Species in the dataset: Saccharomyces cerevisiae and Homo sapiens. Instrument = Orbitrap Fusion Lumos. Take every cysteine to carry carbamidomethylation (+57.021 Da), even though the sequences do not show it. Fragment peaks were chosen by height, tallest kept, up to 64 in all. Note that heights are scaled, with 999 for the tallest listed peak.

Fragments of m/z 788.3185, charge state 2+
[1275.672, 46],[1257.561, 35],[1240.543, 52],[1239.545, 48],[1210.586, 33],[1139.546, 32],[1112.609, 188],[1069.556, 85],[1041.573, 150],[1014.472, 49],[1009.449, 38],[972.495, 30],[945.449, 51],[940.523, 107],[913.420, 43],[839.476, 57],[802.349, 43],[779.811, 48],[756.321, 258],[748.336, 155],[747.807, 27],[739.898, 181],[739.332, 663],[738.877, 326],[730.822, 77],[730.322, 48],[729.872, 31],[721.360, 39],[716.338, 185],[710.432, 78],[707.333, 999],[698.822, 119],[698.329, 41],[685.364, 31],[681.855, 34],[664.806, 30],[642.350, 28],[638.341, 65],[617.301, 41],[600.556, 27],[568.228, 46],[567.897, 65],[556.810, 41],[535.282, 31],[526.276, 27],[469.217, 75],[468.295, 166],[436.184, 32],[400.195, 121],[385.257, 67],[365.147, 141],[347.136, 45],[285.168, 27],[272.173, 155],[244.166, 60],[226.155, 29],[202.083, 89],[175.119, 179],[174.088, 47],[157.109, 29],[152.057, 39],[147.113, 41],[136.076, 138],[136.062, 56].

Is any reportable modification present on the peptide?
The answer is yes: phosphorylation on S4 and oxidation on M10.

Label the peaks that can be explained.
157.109 = y1-H2O; 175.119 = y1; 285.168 = b2; 365.147 = b6-H3PO4 2+; 400.195 = b3; 469.217 = b4-H3PO4; 685.364 = y6-CH4SO; 739.332 = parent-H3PO4 2+; 756.321 = parent-CH4SO 2+; 779.811 = parent-NH3 2+; 913.420 = b8-H3PO4; 945.449 = y8-CH4SO; 1009.449 = y8

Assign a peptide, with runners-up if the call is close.
* RQDS[+79.9663]MEALQM[+15.9949]DR (95%)

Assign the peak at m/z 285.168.
Peak m/z 285.168 -> b2: the first 2 residues (RQ), charge 1+.

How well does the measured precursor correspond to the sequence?
The theoretical m/z is 788.3182, which gives an error of +0.4 ppm.